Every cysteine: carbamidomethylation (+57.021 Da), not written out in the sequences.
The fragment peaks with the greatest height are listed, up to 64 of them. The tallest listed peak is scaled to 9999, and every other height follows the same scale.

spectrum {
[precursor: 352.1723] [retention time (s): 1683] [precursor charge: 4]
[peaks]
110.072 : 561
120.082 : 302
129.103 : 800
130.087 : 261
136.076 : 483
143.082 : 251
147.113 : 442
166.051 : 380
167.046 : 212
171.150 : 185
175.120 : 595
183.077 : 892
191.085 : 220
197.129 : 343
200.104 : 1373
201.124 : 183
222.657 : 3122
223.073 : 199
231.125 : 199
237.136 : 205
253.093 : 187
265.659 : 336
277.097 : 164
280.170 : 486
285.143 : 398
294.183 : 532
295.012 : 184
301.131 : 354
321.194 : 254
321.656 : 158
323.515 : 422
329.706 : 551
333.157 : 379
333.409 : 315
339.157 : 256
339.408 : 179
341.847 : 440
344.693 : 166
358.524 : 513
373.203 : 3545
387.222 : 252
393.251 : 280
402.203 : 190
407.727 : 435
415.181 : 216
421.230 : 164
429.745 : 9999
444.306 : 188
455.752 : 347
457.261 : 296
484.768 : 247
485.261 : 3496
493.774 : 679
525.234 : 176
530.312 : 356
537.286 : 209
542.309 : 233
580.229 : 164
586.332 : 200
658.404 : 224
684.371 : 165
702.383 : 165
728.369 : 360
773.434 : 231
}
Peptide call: NSMYHN(+0.98)KHVFK 99%
Mods: deamidation on N6; Theoretical neutral mass: 1404.6609 Da; Bonds covered: 9 of 10; Protein match: Protein arginine N-methyltransferase 8 (PRMT8, Q9NR22); Protein's organism: Homo sapiens; Observed mass: 1404.660 Da
Interpreted peaks:
110.072: immonium H
120.082: immonium F
129.103: y1-H2O
130.087: y1-NH3
136.076: immonium Y
147.113: y1
197.129: y3 2+
265.659: y4 2+
294.183: y2
321.194: y5-NH3 2+
329.706: y5 2+
358.524: y8 3+
387.222: y6 2+
393.251: y3
402.203: y9 3+
455.752: y7 2+
530.312: y4
537.286: y8 2+
658.404: y5
773.434: y6

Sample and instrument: Taxonomy: Homo sapiens. Digestion was done with trypsin. The technique used to fragment the peptides was HCD.